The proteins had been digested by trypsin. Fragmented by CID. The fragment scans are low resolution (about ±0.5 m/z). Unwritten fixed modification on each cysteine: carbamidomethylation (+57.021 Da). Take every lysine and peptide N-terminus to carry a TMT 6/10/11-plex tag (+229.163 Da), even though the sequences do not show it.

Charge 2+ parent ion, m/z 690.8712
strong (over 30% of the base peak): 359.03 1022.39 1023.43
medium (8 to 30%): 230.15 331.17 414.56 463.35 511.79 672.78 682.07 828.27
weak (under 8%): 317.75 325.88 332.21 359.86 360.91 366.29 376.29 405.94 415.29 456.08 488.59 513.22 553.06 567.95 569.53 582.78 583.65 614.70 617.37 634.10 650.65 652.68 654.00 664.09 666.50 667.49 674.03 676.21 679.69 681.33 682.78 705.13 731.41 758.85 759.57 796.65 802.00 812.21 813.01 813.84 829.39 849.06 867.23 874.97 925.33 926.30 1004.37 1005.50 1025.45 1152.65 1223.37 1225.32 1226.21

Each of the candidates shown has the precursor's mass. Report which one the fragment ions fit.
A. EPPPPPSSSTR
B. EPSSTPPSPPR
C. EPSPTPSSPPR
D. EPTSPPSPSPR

Candidate A.

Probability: 95%
Matched peaks: 634.10 is y6 | 366.29 is y7++ | 828.27 is y8 | 414.56 is y8++ | 925.33 is y9 | 463.35 is y9++ | 1022.39 is y10 | 511.79 is y10++ | 359.03 is b1 | 456.08 is b2 | 331.17 is a1 | 682.07 is p-H2O++ | 359.86 is b1 iso1 | 829.39 is y8 iso1 | 1023.43 is y10 iso1